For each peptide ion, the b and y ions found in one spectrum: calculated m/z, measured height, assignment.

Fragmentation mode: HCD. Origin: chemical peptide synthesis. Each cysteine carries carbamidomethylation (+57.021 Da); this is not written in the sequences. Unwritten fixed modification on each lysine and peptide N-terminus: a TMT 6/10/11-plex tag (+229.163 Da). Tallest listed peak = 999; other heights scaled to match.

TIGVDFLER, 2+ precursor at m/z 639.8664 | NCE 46
175.1190	999	y1
304.1616	110	y2
331.2179	509	b1
417.2456	70	y3
444.3019	180	b2
501.3234	470	b3
564.3140	579	y4
600.3918	170	b4
679.3409	50	y5
715.4188	999	b5
778.4094	10	y6
835.4308	60	y7
862.4872	80	b6
948.5149	30	y8
1104.6139	20	b8

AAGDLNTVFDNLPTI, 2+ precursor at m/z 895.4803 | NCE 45
132.1019	20	y1
233.1496	280	y2
301.2073	200	b1
330.2024	180	y3
372.2444	140	b2
429.2659	90	b3
544.2928	999	b4
657.3769	330	b5
771.4199	400	b6
872.4675	160	b7
971.5359	40	b8
1233.6312	20	b10

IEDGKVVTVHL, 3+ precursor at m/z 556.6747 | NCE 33
132.1019	10	y1
269.1608	430	y2
343.2543	20	b1
368.2292	30	y3
469.2769	20	y4
472.2969	20	b2
501.3052	100	b5++
541.3502	80	y8++
550.8394	200	b6++
587.3238	90	b3
600.3737	210	b7++
650.8975	639	b8++
663.3849	10	y10++
700.4317	999	b9++
768.9611	30	b10++

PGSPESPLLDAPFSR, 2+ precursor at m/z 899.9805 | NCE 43
175.1190	300	y1
262.1510	60	y2
327.2230	10	b1
384.2444	160	b2
409.2194	20	y3
471.2765	230	b3
506.2722	160	y4
577.3093	999	y5
692.3362	40	y6
697.3718	120	b5
784.4039	130	b6
805.4203	10	y7
994.5406	30	b8
1015.5571	30	y9
1102.5891	40	y10
1222.6517	50	b10
1328.6844	20	y12

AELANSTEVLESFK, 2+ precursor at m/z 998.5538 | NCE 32
301.2073	420	b1
376.2757	739	y1
430.2499	999	b2
523.3442	410	y2
543.3340	779	b3
610.3762	959	y3
614.3711	749	b4
728.4140	509	b5
739.4188	559	y4
815.4460	310	b6
852.5028	599	y5
916.4937	200	b7
951.5712	400	y6
1045.5364	649	b8
1080.6139	230	y7
1144.6047	569	b9
1181.6615	270	y8
1257.6888	330	b10
1268.6936	300	y9
1382.7365	410	y10
1386.7314	390	b11
1453.7736	390	y11
1473.7634	120	b12
1566.8577	220	y12
1620.8318	60	b13
1695.9003	120	y13

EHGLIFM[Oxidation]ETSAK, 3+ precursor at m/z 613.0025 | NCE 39
248.6395	160	b2++
277.1502	509	b3++
333.6923	809	b4++
359.2128	160	b1
376.2757	470	y1
390.2343	589	b5++
447.3128	519	y2
456.2389	10	y6++
463.7685	150	b6++
496.2717	170	b2
534.3448	759	y3
537.2862	90	b7++
553.2932	719	b3
601.8075	20	b8++
635.3926	529	y4
666.3773	999	b4
764.4351	320	y5
779.4613	400	b5
911.4705	40	y6
926.5297	100	b6
1058.5389	20	y7
1073.5651	10	b7

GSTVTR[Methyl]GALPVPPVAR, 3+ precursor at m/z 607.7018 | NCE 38
175.1190	759	y1
221.6423	20	y4++
246.1561	30	y2
270.1686	290	y5++
287.1917	210	b1
345.2245	10	y3
368.2292	30	y7++
374.2237	150	b2
423.2558	180	b6++
442.2773	100	y4
451.7665	40	b7++
475.2714	410	b3
487.2850	130	b8++
539.3300	519	y5
543.8271	450	b9++
573.8589	80	y11++
574.3398	999	b4
592.3535	260	b10++
624.3828	110	y12++
638.3984	60	y6
641.8876	999	b11++
673.9170	80	y13++
675.3875	410	b5
690.4141	120	b12++
724.4408	70	y14++
735.4512	569	y7
738.9404	60	b13++
767.9568	380	y15++
788.4746	190	b14++
823.9932	270	b15++
848.5353	50	y8
919.5724	20	y9
976.5938	140	y10
1086.6469	70	b9
1282.7681	60	b11

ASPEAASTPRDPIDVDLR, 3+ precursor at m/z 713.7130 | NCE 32
175.1190	70	y1
288.2030	999	y2
301.2073	40	b1
388.2393	60	b2
502.2984	100	y4
599.3249	10	b10++
614.3347	50	b4
656.8384	130	b11++
685.3718	30	b5
756.4089	20	b6
763.4021	20	y14++
819.4202	110	b14++
827.4622	70	y7
926.4680	230	b16++
944.4886	10	b8

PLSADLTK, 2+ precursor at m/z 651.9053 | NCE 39
327.2230	80	b1
376.2757	689	y1
440.3070	519	b2
477.3234	480	y2
527.3391	420	b3
590.4075	829	y3
598.3762	180	b4
705.4344	250	y4
713.4031	999	b5
776.4716	190	y5
826.4872	210	b6
863.5035	320	y6
927.5349	120	b7
976.5876	90	y7

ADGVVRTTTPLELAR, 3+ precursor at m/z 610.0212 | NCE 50
175.1190	999	y1
246.1561	130	y2
301.2073	170	b1
349.7134	10	y6++
359.2401	280	y3
414.2505	70	b6++
416.2343	639	b2
473.2557	859	b3
488.2827	110	y4
515.2982	60	b8++
565.8220	130	b9++
572.3242	769	b4
579.3355	20	y10++
601.3668	110	y5
614.3484	30	b10++
670.8904	40	b11++
671.3926	270	b5
698.4196	280	y6
706.9146	30	y13++
735.4117	20	b12++
799.4672	50	y7
827.4723	20	b14++
900.5149	90	y8
1001.5626	90	y9
1157.6637	20	y10

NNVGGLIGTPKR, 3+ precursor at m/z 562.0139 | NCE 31
175.1190	300	y1
315.2184	200	y3++
344.2131	150	b1
365.7423	50	y4++
394.2530	100	y5++
450.7950	100	y6++
458.2561	200	b2
507.3371	50	y7++
564.3585	350	y9++
613.8928	250	y10++
629.4296	150	y3
670.9142	350	y11++
671.3674	699	b5
730.4773	50	y4
755.4613	599	b11++
784.4515	999	b6
787.4988	350	y5
900.5828	150	y6
954.5570	100	b8
1055.6046	100	b9
1127.7098	150	y9

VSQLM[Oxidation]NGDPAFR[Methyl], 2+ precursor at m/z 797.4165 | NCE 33
189.1346	90	y1
329.2386	110	b1
416.2707	40	b2
504.2929	999	y4
544.3292	70	b3
657.4133	70	b4
676.3413	130	y6
790.3842	40	y7
804.4487	20	b5
1090.5400	50	b8